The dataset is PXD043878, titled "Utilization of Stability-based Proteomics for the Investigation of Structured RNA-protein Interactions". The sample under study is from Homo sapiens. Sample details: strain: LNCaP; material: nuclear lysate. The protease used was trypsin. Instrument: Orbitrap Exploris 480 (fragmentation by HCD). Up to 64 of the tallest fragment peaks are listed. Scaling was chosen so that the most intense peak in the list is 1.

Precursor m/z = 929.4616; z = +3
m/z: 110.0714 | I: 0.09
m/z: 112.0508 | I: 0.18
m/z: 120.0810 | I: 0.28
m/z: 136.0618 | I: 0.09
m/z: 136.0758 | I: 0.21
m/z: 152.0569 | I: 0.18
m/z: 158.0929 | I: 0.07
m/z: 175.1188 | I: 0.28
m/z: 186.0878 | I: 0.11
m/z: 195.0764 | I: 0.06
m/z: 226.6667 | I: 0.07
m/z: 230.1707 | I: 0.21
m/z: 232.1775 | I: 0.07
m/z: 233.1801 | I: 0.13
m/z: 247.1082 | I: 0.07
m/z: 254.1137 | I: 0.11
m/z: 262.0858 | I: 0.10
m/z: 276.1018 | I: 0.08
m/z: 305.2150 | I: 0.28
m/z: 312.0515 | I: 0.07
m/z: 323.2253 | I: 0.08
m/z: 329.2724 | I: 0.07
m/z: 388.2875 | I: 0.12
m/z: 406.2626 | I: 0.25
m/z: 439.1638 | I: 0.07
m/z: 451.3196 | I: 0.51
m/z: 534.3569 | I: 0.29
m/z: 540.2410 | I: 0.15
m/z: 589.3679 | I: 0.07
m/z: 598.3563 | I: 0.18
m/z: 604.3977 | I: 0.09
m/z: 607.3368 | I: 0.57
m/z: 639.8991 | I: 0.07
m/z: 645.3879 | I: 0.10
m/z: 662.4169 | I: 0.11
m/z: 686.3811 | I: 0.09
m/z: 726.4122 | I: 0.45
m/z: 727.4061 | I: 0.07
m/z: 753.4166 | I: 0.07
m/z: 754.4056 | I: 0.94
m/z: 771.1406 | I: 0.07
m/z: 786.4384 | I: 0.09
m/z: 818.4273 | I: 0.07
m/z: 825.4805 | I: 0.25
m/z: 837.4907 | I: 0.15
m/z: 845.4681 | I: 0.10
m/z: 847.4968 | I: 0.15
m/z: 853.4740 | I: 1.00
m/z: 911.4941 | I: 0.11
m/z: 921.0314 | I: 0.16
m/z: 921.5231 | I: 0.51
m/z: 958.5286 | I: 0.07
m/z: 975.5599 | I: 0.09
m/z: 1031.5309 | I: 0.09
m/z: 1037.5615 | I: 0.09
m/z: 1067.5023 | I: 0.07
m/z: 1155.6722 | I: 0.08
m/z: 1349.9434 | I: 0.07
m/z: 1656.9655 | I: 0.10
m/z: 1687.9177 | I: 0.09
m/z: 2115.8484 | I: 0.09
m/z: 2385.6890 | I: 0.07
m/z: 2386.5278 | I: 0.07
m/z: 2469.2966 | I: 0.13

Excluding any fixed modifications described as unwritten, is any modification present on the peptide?
The answer is yes: a TMTpro tag on the N-terminus, oxidation on M11, oxidation on M18 and a TMTpro tag on K19.

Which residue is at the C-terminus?
Lysine, i.e. K.

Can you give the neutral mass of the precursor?
2785.363 Da, obtained as 3 × (m/z − 1.00728).

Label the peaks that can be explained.
| m/z | ion |
|---|---|
| 120.08 | imm(F) |
| 136.08 | imm(Y) |
| 158.09 | AN-CO internal |
| 186.09 | AN internal |
| 262.09 | NM(ox) internal |
| 276.10 | M(ox)Q internal |
| 305.22 | whole tag |
| 406.26 | b1 |
| 439.16 | M(ox)QY internal |
| 451.32 | y1 |
| 534.36 | y2-CH4SO |
| 598.36 | y2 |
| 607.34 | b3 |
| 662.42 | y3-CH4SO |
| 726.41 | y3 |
| 754.41 | b4 |
| 825.48 | a5 |
| 847.50 | y5-CH4SO |
| 853.47 | b5 |
| 911.49 | y5 |
| 975.56 | y6-CH4SO |
| 1037.56 | b7 |

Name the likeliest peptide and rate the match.
1. (tmtpro)-TSNFVPSSANM(ox)QYQGQQM(ox)K(tmtpro) - 99%